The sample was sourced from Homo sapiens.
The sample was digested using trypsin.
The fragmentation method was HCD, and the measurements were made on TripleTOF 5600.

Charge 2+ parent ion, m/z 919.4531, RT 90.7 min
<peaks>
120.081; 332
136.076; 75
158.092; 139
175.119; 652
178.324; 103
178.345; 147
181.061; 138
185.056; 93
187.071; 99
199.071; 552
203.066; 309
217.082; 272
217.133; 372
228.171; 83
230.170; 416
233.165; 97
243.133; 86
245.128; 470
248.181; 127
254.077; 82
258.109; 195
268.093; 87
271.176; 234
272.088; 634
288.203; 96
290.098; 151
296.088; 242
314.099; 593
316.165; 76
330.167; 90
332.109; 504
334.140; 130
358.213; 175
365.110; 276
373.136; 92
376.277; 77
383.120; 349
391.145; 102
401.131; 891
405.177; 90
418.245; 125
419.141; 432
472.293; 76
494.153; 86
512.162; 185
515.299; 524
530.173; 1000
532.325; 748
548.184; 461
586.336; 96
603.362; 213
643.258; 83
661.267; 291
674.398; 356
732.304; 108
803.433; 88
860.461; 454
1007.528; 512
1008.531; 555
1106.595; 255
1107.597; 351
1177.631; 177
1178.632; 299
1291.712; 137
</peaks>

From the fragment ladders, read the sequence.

The 2+ precursor at m/z 919.4531 corresponds to a neutral mass of 1836.892 Da.

y ladder, read from the C-terminal end, beginning with water plus a proton (19.018):
y1 175.119: +156.101 = R
y2 288.203: +113.084 = L/I
y4 532.325: +244.122 = a gap that fits F + P, or L/I + M (order open)
y5 603.362: +71.037 = A
y6 674.398: +71.036 = A
y7 803.433: +129.035 = E
y8 860.461: +57.028 = G
y9 1007.528: +147.067 = F
y10 1106.595: +99.067 = V
y11 1177.631: +71.036 = A
What is left from the last y ion to MH+: 660.27 = residues left unassigned

For the b series, read from the N-terminus and start from a proton (1.007):
b2 217.082: +216.075 = a gap that fits D + T, or E + S (order open)
b3 332.109: +115.027 = D
b4 419.141: +87.032 = S
b5 548.184: +129.043 = E
b6 661.267: +113.083 = L/I
b7 732.304: +71.037 = A

These singly charged ions give only part of the sequence: <216.075>DSELAVFGEAA<244.122>LR. L is written for L/I.

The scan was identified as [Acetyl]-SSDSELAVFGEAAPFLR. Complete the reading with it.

[Acetyl]-SS weighs 216.075, for the gap of 216.075.
PF weighs 244.121, for the gap of 244.122.
Peptide mass: 1836.889 Da (calculated).

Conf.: very high
Fragment matches: 120.081 -> immonium F; 158.092 -> y1-NH3; 175.119 -> y1; 185.056 -> internal SD-H2O; 187.071 -> internal GE; 199.071 -> b2-H2O; 203.066 -> internal SD; 217.082 -> b2; 217.133 -> internal PF-CO; 243.133 -> internal EL; 245.128 -> internal PF; 258.109 -> internal GEA; 271.176 -> y2-NH3; 272.088 -> internal SDS-H2O; 288.203 -> y2; 290.098 -> internal SDS; 314.099 -> b3-H2O; 316.165 -> internal APF; 330.167 -> internal SEL; 332.109 -> b3; 334.140 -> internal FGE; 358.213 -> internal PFL; 391.145 -> a4; 401.131 -> b4-H2O; 405.177 -> internal FGEA; 418.245 -> y3-NH3; 419.141 -> b4; 515.299 -> y4-NH3; 530.173 -> b5-H2O; 532.325 -> y4; 548.184 -> b5; 586.336 -> y5-NH3; 603.362 -> y5; 643.258 -> b6-H2O; 661.267 -> b6; 674.398 -> y6; 732.304 -> b7; 803.433 -> y7; 860.461 -> y8; 1007.528 -> y9; 1008.531 -> y9 13C; 1106.595 -> y10; 1107.597 -> y10 13C; 1177.631 -> y11